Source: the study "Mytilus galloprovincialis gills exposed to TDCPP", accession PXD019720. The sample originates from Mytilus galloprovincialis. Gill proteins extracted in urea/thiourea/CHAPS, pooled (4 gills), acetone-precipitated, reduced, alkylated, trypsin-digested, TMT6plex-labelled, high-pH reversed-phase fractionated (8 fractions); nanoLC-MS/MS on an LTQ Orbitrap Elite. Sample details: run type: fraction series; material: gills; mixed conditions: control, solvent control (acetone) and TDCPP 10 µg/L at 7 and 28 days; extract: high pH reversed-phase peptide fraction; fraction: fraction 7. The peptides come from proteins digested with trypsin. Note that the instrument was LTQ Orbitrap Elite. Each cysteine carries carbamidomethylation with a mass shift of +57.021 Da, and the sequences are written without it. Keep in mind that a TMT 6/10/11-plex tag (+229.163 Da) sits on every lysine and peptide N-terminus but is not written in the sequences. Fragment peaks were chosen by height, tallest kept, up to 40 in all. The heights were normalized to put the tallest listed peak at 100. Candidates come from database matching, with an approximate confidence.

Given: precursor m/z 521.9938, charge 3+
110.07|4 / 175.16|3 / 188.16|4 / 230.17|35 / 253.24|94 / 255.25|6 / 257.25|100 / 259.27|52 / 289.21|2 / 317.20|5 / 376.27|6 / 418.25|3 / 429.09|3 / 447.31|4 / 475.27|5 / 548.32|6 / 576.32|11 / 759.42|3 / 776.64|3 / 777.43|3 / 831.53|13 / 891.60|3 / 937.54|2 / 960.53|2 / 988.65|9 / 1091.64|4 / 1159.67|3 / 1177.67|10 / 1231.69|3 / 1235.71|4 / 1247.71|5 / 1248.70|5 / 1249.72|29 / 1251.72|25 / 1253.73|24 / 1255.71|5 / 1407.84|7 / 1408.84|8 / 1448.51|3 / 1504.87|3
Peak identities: 376.27 [y1], 447.31 [y2], 891.60 [y4], 988.65 [y5], 317.20 [b1], 418.25 [b2], 475.27 [b3], 576.32 [b4], 289.21 [a1], 548.32 [a4], 230.17 [intact tag]
Matches: {"STGTPSKAK": "90%"}
Modifications: only the fixed ones | Molecular formula: C60[13C]12H125N14[15N]3O20 | Calculated mass: 1562.9600 Da | Share of listed intensity explained: 17% | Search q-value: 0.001 | Protein match: Endonuclease/exonuclease/phosphatase domain-containing protein (MGAL_10B017030, A0A8B6C964) | Residues: 123-131 | Species: Mytilus galloprovincialis | Observed mass: 1562.960 Da